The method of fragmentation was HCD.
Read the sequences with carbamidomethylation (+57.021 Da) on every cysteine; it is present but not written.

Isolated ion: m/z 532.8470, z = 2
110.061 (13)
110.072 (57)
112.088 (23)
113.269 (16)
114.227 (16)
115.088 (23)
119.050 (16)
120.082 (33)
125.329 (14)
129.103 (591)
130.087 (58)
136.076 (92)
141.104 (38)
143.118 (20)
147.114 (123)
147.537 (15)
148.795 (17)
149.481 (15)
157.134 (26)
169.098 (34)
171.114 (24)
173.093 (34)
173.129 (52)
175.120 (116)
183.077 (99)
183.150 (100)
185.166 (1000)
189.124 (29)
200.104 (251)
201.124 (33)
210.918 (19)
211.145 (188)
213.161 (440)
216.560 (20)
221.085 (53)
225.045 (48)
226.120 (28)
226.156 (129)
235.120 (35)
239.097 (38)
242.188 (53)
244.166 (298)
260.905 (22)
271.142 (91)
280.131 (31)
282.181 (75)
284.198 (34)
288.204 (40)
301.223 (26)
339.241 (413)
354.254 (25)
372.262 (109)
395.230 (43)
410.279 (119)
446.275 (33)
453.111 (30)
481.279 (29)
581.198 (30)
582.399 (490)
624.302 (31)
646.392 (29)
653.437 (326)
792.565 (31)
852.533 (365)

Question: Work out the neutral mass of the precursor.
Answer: Neutral mass: 1063.679 Da; formula: (m/z − 1.00728) × 2.

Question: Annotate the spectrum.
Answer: 129.103 (y1-H2O); 130.087 (y1-NH3); 141.104 (int AP-CO); 143.118 (int VA-CO); 147.114 (y1); 169.098 (int AP); 171.114 (int VA); 183.150 (int PL-CO); 185.166 (a2); 200.104 (int AQ); 211.145 (int PL); 213.161 (b2); 226.156 (y2-H2O); 242.188 (int LK); 244.166 (y2); 271.142 (int AQA); 282.181 (int APL); 284.198 (b3); 339.241 (int PLK); 354.254 (y3-H2O); 372.262 (y3); 395.230 (b4-NH3); 410.279 (int APLK); 582.399 (y5); 653.437 (y6); 852.533 (y8)

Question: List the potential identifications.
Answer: {"LVAQAPLKPK": "high, 99%"}

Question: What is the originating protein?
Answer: Metastasis-associated protein MTA2 (MTA2, O94776), residues 524 to 533.

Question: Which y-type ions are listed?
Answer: y1, y2, y3, y5, y6 and y8.